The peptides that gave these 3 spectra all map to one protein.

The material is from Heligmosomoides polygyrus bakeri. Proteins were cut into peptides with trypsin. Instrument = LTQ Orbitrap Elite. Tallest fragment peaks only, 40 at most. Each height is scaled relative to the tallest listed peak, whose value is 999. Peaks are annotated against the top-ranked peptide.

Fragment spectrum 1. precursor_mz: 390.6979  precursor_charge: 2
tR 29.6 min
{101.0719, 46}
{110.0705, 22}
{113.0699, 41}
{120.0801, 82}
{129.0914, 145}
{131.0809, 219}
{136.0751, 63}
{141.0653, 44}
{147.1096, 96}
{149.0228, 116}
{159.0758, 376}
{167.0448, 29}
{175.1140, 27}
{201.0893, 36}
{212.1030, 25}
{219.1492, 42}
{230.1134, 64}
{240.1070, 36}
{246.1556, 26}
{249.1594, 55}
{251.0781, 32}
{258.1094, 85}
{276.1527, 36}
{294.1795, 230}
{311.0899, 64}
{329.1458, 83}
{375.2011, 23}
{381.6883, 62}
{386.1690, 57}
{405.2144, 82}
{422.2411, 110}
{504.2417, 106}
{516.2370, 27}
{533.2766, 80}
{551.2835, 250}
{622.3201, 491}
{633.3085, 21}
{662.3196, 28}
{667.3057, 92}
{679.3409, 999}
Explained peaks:
679.3409  y6+
622.3201  y5+
159.0758  b2+
551.2835  y4+
294.1795  y2+
131.0809  a2+
422.2411  y3+
258.1094  int(EQ)
329.1458  int(AEQ)
120.0801  immonium F
405.2144  y3-NH3+
533.2766  y4-H2O+
230.1134  b3+
381.6883  p-H2O++
386.1690  int(GAEQ)
101.0719  immonium Q
141.0653  b2-H2O+
662.3196  y6-NH3+
212.1030  b3-H2O+
Best match: TGAEQFK
P(correct): 99%
Close rivals: none found

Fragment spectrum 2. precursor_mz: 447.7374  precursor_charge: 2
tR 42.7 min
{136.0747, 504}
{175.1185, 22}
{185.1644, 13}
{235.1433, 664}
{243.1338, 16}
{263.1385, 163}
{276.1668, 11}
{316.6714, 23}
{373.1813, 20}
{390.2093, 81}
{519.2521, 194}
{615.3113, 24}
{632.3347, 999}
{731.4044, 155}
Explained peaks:
632.3347  y5+
235.1433  a2+
136.0747  immonium Y
519.2521  y4+
263.1385  b2+
731.4044  y6+
390.2093  y3+
615.3113  y5-NH3+
316.6714  y5++
175.1185  y1+
373.1813  y3-NH3+
243.1338  int(LE)
276.1668  y2+
Best match: YVLENTR
P(correct): 99%
Close rivals: none found

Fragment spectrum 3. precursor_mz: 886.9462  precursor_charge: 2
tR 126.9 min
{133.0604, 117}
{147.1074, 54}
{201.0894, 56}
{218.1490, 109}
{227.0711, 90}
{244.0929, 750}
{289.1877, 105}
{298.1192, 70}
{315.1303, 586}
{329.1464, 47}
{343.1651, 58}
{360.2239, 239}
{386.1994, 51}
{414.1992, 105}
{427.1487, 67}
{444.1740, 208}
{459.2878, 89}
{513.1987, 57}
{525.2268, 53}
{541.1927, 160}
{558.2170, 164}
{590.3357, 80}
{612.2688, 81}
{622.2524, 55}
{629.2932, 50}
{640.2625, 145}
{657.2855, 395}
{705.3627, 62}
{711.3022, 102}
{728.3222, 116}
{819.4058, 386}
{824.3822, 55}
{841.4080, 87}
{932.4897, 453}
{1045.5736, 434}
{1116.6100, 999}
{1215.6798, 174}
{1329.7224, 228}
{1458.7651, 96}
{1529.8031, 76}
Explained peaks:
1116.6100  y11+
244.0929  b2+
315.1303  b3+
932.4897  y9+
1045.5736  y10+
657.2855  b6+
819.4058  y8+
360.2239  y4+
1329.7224  y13+
444.1740  b4+
1215.6798  y12+
558.2170  b5+
541.1927  b5-NH3+
640.2625  b6-NH3+
728.3222  b7+
218.1490  y2+
289.1877  y3+
414.1992  int(AENV)
711.3022  b7-NH3+
1458.7651  y14+
841.4080  b8+
590.3357  y6+
1529.8031  y15+
427.1487  b4-NH3+
705.3627  y7+
343.1651  int(ENV)
201.0894  int(AE)
824.3822  b8-NH3+
629.2932  a6+
329.1464  int(QAE)
Best match: DQAENVALINDMVAAAK
P(correct): 99%
Close rivals: none found

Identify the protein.
Lysozyme-1 (lys-1, G3C8W1).

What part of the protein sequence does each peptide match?
YVLENTR (69-75), TGAEQFK (97-103), DQAENVALINDMVAAAK (132-148).

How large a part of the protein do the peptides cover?
They cover 31 of 233 residues (13%).